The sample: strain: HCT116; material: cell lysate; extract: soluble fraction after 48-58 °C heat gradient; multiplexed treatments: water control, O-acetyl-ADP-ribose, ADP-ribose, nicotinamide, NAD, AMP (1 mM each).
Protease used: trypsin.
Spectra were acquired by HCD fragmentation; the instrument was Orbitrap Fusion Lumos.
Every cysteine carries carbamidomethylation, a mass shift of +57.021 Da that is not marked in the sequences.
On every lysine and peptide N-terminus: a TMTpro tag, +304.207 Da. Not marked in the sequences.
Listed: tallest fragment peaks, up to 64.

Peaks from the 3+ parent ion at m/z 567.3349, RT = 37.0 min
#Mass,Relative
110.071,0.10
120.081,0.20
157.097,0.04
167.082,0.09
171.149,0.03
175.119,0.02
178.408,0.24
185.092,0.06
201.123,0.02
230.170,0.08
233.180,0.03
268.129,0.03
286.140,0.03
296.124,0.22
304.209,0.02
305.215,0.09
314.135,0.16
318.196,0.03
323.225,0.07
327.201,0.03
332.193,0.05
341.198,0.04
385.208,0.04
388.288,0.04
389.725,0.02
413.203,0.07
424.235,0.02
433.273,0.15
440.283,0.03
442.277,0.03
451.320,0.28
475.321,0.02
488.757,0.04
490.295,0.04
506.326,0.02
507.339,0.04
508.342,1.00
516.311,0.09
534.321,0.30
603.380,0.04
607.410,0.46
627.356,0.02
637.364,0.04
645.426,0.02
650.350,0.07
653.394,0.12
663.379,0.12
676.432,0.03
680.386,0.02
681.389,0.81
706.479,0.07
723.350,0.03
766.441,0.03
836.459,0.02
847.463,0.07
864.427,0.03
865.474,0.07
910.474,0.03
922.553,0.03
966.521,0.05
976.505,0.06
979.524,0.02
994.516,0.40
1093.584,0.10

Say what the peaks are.
451.320 is y1 +K, 508.342 is y2 +G, 607.410 is y3 +V, 304.209 is y3^2+, 706.479 is y4 +V, 922.553 is y6 +SE, 433.273 is b1 +Q, 534.321 is b2 +T, 681.389 is b3 +F, 865.474 is b5 +PS, 994.516 is b6 +E, 1093.584 is b7 +V, 516.311 is b2-H2O, 663.379 is b3-H2O, 847.463 is b5-H2O, 976.505 is b6-H2O, 506.326 is a2, 653.394 is a3, 966.521 is a6, 157.097 is int VG, 167.082 is int PS-H2O, 185.092 is int PS, 296.124 is int PSE-H2O, 314.135 is int PSE, 385.208 is int EVVG, 413.203 is int PSEV, 120.081 is immonium F, 305.215 is intact tag

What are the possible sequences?
QTFPSEVVGK (firm)